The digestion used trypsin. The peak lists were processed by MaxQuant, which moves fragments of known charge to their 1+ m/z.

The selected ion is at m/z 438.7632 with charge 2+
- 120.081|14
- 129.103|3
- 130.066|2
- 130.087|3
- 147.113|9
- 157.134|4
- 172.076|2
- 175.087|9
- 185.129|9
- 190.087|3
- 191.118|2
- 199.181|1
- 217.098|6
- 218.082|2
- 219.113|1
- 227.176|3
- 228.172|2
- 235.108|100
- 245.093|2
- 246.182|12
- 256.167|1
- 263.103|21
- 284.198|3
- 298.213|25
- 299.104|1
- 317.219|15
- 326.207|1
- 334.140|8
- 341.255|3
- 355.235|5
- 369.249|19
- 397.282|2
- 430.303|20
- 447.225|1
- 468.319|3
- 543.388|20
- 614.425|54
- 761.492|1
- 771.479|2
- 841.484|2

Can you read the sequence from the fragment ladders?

Neutral mass 875.512 Da (precursor m/z 438.7632, 2+).

From the C-terminus, the y series, with water plus one proton (19.018) as its origin:
y1 147.113: +128.095 = K
y2 246.182: +99.069 = V
y3 317.219: +71.037 = A
y4 430.303: +113.084 = L/I
y5 543.388: +113.085 = L/I
y6 614.425: +71.037 = A
y7 761.492: +147.067 = F
Last y ion to MH+: 115.03 = D

b series read N-terminus first; origin at a proton (1.007):
b2 263.103: +262.096 = possibly D + F, or M + M
b3 334.140: +71.037 = A
b4 447.225: +113.085 = L/I

The match is DFAILAVK (calculated mass 875.512 Da). The ladders do not distinguish L from I.

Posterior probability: 0.99
Ion assignments: 120.08 is imm(F), 129.10 is y1-H2O+, 130.09 is y1-NH3+, 147.11 is y1+, 157.13 is internal AI-CO, 185.13 is internal AI, 191.12 is internal FA-CO, 199.18 is internal IL-CO, 219.11 is internal FA, 227.18 is internal IL, 228.17 is y2-H2O+, 235.11 is a2+, 245.09 is b2-H2O+, 246.18 is y2+, 263.10 is b2+, 284.20 is internal LAV, 298.21 is internal AIL, 317.22 is y3+, 334.14 is b3+, 369.25 is internal AILA, 397.28 is internal ILAV, 430.30 is y4+, 447.23 is b4+, 543.39 is y5+, 614.43 is y6+, 761.49 is y7+